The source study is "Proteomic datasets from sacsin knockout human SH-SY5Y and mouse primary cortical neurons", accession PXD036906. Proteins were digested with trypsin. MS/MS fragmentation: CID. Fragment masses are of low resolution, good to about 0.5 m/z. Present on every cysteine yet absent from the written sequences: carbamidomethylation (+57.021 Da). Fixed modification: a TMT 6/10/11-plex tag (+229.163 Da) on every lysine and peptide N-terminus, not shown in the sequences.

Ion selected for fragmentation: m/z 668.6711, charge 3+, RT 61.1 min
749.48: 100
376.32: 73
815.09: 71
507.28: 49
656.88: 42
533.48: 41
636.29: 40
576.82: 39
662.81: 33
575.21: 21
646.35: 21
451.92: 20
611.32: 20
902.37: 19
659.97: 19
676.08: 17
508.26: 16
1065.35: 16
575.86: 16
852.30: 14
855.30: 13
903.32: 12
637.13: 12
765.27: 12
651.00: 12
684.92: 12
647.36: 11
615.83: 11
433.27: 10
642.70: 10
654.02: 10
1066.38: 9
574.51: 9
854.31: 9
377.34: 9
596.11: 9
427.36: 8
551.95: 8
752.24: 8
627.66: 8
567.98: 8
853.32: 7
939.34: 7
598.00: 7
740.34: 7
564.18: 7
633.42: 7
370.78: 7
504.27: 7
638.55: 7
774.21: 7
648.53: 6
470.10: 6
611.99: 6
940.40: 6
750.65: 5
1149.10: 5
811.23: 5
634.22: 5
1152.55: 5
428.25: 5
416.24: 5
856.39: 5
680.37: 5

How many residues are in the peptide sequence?
Length: 14 residues.

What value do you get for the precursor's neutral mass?
2002.991 Da, the result of (m/z minus 1.00728) times 3.

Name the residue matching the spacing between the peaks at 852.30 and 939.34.
For a gap of 87.04, the match is serine (S), with residue mass 87.03.

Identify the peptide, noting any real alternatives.
ESTVQGAYSSEEMK
Estimated confidence: almost certain, 99%

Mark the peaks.
376.32	y1
507.28	y2
636.29	y3
765.27	y4
852.30	y5
939.34	y6
551.95	y7++
615.83	y9++
646.35	b4
774.21	b5
902.37	b7
451.92	b7++
1065.35	b8
533.48	b8++
1152.55	b9
576.82	b9++
684.92	b11++
749.48	b12++
815.09	b13++
611.32	b10-H2O++
740.34	b12-H2O++
662.81	precursor-H2O+++
377.34	y1 isotope
508.26	y2 isotope
637.13	y3 isotope
647.36	b4 isotope
853.32	y5 isotope
903.32	b7 isotope
940.40	y6 isotope
1066.38	b8 isotope